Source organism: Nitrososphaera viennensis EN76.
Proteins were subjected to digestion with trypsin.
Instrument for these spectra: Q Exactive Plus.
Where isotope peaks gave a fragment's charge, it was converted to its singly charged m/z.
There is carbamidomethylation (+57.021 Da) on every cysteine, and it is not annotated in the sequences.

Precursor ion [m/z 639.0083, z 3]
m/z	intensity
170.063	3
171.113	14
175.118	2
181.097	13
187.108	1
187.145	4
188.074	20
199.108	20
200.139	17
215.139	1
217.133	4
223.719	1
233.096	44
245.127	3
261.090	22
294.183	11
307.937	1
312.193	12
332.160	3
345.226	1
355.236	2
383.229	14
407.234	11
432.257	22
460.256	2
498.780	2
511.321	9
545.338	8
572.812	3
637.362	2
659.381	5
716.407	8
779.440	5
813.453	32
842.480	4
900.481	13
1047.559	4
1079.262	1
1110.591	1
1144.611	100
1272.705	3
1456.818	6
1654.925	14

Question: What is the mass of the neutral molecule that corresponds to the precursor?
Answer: The neutral mass is 1914.003 Da, from (m/z − 1.00728) × 3.

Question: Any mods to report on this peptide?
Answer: No modifications to list.

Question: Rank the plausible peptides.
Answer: MEPTIAKPFSPGNISVAR (prob. 99%)

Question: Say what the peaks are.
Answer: 171.113 [internal VA] | 175.118 [y1] | 181.097 [internal PT-H2O] | 187.108 [internal SV] | 187.145 [internal TI-CO] | 199.108 [internal PT] | 200.139 [internal AK] | 215.139 [internal TI] | 217.133 [internal PF-CO] | 233.096 [a2] | 245.127 [internal PF] | 261.090 [b2] | 294.183 [internal PTI-H2O] | 312.193 [internal PTI] | 332.160 [internal PFS] | 345.226 [y3] | 383.229 [internal PTIA] | 407.234 [y8^2+] | 432.257 [y4] | 460.256 [internal KPFS] | 511.321 [internal PTIAK] | 545.338 [y5] | 572.812 [y11^2+] | 659.381 [y6] | 716.407 [y7] | 779.440 [y15^2+] | 813.453 [y8] | 900.481 [y9] | 1047.559 [y10] | 1144.611 [y11] | 1272.705 [y12] | 1456.818 [y14] | 1654.925 [y16]

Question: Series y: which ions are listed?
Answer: y1, y3, y4, y5, y6, y7, y8, y9, y10, y11, y12, y14, y15 and y16.

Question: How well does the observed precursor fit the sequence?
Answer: Error in ppm: -0.1 (calculated m/z 639.0084).